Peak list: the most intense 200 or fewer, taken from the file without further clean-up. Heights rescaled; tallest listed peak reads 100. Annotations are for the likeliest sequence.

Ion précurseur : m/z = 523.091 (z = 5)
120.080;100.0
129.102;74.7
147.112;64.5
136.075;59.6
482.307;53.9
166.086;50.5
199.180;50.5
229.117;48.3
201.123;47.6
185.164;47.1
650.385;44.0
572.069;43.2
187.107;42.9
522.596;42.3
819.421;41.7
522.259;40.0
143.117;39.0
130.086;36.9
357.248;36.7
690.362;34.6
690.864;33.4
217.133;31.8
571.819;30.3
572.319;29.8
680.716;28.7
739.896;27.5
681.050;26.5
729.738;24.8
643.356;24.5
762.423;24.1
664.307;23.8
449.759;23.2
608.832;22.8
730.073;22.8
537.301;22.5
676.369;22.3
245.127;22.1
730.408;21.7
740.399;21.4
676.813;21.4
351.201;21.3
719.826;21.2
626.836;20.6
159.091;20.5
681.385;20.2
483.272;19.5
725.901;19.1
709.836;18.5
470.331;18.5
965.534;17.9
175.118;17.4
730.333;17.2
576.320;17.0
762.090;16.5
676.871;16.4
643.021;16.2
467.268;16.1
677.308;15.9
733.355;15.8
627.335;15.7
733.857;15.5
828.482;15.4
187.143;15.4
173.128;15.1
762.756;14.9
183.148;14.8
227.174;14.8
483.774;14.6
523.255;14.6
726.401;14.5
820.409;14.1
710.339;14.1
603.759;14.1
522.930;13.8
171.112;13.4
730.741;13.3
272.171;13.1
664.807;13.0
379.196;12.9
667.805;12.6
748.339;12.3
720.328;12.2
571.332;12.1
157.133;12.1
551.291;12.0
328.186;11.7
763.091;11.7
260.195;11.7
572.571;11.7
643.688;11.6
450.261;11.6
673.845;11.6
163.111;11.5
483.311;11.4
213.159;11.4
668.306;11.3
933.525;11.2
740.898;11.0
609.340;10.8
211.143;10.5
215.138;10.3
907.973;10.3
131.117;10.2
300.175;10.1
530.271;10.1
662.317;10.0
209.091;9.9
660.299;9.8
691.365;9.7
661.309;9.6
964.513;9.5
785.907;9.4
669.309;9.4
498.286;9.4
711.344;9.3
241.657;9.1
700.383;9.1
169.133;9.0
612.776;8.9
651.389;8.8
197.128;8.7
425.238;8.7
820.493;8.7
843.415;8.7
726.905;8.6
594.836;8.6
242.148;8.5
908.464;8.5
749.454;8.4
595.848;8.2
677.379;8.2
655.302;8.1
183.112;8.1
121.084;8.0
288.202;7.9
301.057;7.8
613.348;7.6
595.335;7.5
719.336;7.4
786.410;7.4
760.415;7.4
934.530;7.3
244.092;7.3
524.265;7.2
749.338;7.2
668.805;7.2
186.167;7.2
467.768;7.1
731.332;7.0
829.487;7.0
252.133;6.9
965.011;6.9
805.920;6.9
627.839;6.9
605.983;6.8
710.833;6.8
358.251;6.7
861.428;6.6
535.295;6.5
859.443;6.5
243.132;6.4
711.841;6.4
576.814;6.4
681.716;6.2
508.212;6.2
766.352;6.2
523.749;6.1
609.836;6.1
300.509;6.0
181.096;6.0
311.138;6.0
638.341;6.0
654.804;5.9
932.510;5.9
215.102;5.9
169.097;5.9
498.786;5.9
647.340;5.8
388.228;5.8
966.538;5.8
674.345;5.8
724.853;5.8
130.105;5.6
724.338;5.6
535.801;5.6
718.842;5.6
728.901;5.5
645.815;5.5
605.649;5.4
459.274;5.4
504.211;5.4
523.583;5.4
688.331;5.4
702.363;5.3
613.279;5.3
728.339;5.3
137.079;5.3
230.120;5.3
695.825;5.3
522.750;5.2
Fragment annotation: [(120.080, "immonium F"), (121.084, "immonium F+i"), (129.102, "y1-18"), (130.086, "y1-17"), (130.105, "y1-18+i"), (147.112, "y1"), (159.091, "immonium W"), (201.123, "a2"), (229.117, "b2"), (230.120, "b2+i"), (260.195, "y2"), (328.186, "b3"), (357.248, "y3"), (358.251, "y3+i"), (425.238, "b4"), (449.759, "b8(2+)"), (450.261, "b8(2+)+i"), (470.331, "y4"), (483.272, "y8(2+)"), (483.774, "y8(2+)+i"), (498.286, "b9(2+)"), (498.786, "b9(2+)+i"), (571.332, "internal PFIGR"), (626.836, "y10(2+)"), (627.335, "y10(2+)+i"), (627.839, "y10(2+)+2i"), (643.021, "y17(3+)"), (643.356, "y17(3+)+i"), (643.688, "y17(3+)+2i"), (676.369, "y11(2+)"), (676.871, "y11(2+)+i"), (680.716, "y18(3+)"), (681.050, "y18(3+)+i"), (681.385, "y18(3+)+2i"), (681.716, "y18(3+)+3i"), (700.383, "y6"), (729.738, "y19(3+)"), (730.073, "y19(3+)+i"), (730.408, "y19(3+)+2i"), (730.741, "y19(3+)+3i"), (760.415, "y13(2+)"), (762.090, "y20(3+)"), (762.423, "y20(3+)+i"), (762.756, "y20(3+)+2i"), (763.091, "y20(3+)+3i"), (828.482, "y7"), (829.487, "y7+i"), (965.534, "y8"), (966.538, "y8+i")]
Hits: {"IDVPFIGRPPPAVTWHKDDIPLK": "near certain"}
Modified residues: none; Theoretical neutral mass: 2610.4322 Da; Matched intensity: 33%; Bonds covered: 17 of 22; Source protein: Titin (Ttn, A2ASS6); Protein positions: 23956-23978; Precursor neutral mass: 2610.419 Da; Order not fixed by the main ion series: I1-D2, G7-R8, P11-A12, T14-W15

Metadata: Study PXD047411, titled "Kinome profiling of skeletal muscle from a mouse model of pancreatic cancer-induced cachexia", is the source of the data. The sample derives from Mus musculus. Experimental condition: strain: C57BL/6J; material: quadriceps muscle; extract: multiplexed kinase inhibitor bead enrichment. Protein cleavage by trypsin. The spectra come from Q Exactive HF, and fragmentation was by HCD.